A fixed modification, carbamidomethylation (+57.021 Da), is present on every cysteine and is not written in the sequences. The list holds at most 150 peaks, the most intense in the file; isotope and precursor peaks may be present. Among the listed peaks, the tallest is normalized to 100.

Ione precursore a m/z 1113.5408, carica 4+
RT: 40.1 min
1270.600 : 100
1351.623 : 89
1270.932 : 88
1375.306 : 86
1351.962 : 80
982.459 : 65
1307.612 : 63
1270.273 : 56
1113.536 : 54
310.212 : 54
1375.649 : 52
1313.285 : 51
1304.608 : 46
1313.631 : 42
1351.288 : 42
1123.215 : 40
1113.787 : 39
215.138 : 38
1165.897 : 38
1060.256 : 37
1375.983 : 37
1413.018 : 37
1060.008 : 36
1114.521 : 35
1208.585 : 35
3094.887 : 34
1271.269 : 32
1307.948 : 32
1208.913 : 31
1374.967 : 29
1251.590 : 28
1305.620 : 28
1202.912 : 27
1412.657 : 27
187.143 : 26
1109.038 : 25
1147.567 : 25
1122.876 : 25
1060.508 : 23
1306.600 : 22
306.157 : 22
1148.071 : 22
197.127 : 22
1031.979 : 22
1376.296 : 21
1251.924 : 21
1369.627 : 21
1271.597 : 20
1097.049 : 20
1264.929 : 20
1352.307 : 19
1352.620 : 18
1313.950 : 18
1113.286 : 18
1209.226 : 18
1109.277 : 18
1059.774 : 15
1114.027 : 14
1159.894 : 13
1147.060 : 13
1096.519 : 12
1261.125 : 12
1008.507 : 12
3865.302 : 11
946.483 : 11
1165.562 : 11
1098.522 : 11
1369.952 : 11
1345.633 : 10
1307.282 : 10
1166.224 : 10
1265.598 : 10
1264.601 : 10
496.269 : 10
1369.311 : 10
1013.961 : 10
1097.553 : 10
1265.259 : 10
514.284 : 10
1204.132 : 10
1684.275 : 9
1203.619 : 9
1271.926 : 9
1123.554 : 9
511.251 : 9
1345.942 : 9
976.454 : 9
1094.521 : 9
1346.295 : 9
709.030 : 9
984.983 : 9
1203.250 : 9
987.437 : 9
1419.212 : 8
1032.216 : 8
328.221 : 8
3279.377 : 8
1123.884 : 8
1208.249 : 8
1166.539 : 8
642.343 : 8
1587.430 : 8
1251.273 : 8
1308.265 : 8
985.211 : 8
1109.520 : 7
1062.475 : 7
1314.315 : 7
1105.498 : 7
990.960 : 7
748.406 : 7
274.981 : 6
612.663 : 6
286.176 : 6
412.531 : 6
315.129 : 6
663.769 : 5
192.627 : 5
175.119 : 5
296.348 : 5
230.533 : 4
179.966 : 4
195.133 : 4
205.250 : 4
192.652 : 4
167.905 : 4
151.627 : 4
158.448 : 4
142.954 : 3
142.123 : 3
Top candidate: ITIADQGEQQSEENASTKNLTGLSSGTEKKPHYMEVLEMR via the M+1 peak, probability 75%; alternatively ITIADQGEQQSEENASTKN[Deamidated]LTGLSSGTEKKPHYMEVLEMR, probability 10%
Protein: DNA-directed RNA polymerase II subunit GRINL1A (POLR2M, P0CAP2)
Taxon: Homo sapiens
Neutral mass: 4450.134 Da (M+1 peak)
Peak identities (first sequence): 1270.600 y34(3+) M+1, 1351.623 y36(3+) M+1, 1270.932 y34(3+) M+2, 1375.306 y37(3+) M+1, 1351.962 y36(3+) M+2, 1270.273 y34(3+), 1113.536 p(4+) M+1, 310.212 b3-H2O, 1375.649 y37(3+) M+2, 1304.608 y10, 1351.288 y36(3+), 1123.215 y30(3+) M+1, 1113.787 p(4+) M+2, 215.138 b2, 1165.897 y31(3+) M+1, 1375.983 y37(3+) M+3, 1208.585 y32(3+) M+1, 1271.269 y34(3+) M+3, 1208.913 y32(3+) M+2, 1374.967 y37(3+), 1305.620 y10 M+1, 1412.657 y38(3+), 187.143 a2, 1109.038 p-NH3(4+), 1147.567 y20(2+) M+1, 1122.876 y30(3+), 306.157 y2, 1148.071 y20(2+) M+2, 197.127 b2-H2O, 1352.307 y36(3+) M+3, 1113.286 p(4+), 1147.060 y20(2+), 1165.562 y31(3+), 1166.224 y31(3+) M+2, 496.269 b5-H2O, 1013.961 b19-H2O(2+), 514.284 b5, 1203.619 y21(2+), 1123.554 y30(3+) M+2, 328.221 b3, 1123.884 y30(3+) M+3, 1208.249 y32(3+), 642.343 b6, 1251.273 y33(3+), 286.176 int TIA, 315.129 int ADQ, 175.119 y1

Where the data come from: The sample was obtained from Homo sapiens. Enzymatic digestion was performed using trypsin. Precursors were fragmented using HCD.